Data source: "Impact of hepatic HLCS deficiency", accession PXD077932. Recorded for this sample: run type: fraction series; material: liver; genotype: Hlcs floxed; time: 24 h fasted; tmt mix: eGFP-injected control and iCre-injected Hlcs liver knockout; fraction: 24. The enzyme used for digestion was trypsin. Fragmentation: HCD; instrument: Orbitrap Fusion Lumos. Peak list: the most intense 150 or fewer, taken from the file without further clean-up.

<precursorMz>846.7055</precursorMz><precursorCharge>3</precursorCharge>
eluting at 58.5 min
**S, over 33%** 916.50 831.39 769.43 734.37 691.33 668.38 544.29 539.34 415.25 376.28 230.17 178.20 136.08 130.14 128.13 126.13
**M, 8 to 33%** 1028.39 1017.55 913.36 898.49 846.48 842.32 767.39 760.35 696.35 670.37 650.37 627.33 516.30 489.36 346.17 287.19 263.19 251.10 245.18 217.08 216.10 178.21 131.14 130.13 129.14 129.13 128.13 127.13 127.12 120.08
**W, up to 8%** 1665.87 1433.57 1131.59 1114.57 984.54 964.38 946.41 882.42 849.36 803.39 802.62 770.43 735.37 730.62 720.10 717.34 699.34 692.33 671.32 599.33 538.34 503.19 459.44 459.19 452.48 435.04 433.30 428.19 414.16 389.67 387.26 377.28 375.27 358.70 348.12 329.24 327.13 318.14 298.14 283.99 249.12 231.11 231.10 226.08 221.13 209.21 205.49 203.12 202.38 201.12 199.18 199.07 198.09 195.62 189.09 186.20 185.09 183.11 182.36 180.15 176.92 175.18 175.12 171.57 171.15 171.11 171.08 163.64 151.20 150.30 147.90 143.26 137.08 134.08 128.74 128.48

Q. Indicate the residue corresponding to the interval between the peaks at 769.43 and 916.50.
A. The step is 147.07; phenylalanine (F) has residue mass 147.07 and matches it.

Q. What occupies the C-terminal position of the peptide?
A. Residue: lysine (K).

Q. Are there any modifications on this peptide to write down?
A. Yes. The peptide carries the following: a TMT 6/10/11-plex tag on the N-terminus, oxidation on M4, trioxidation on C5 and a TMT 6/10/11-plex tag on K17.

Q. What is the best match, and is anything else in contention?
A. (tmt)-GQEM(ox)C(triox)ADYSENTFTEYK(tmt)
Est. probability: 90%
Not ruled out: none in contention

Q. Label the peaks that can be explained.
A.
imm. F: 120.08
tag reporter: 126.13
tag reporter: 127.12
tag reporter: 127.13
tag reporter: 128.13
tag reporter: 128.13
tag reporter: 129.13
tag reporter: 129.14
tag reporter: 130.13
tag reporter: 130.14
tag reporter: 131.14
imm. Y: 136.08
imm. Y 13C: 137.08
internal SE-CO: 189.09
internal NT-H2O: 198.09
internal SE-H2O: 199.07
internal NT: 216.10
internal SE: 217.08
internal TF-CO: 221.13
whole tag: 230.17
internal TE: 231.10
internal TF-H2O: 231.11
internal TF: 249.12
internal YS: 251.10
b1: 287.19
y1: 376.28
y1 13C: 377.28
a2: 387.26
b2: 415.25
a3: 516.30
y2: 539.34
b3: 544.29
b4-CH4SO: 627.33
y3-H2O: 650.37
y3: 668.38
b4: 691.33
b4 13C: 692.33
y4: 769.43
y4 13C: 770.43
b5: 842.32
b6-CH4SO: 849.36
y5-H2O: 898.49
b6: 913.36
y5: 916.50
b7-CH4SO: 964.38
y6: 1017.55
b7: 1028.39
y7-NH3: 1114.57
y7: 1131.59

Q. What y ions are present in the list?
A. y1, y2, y3, y4, y5, y6 and y7.

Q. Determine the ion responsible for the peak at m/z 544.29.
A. That peak, m/z 544.29, is b3: the first 3 residues (GQE), charge 1+.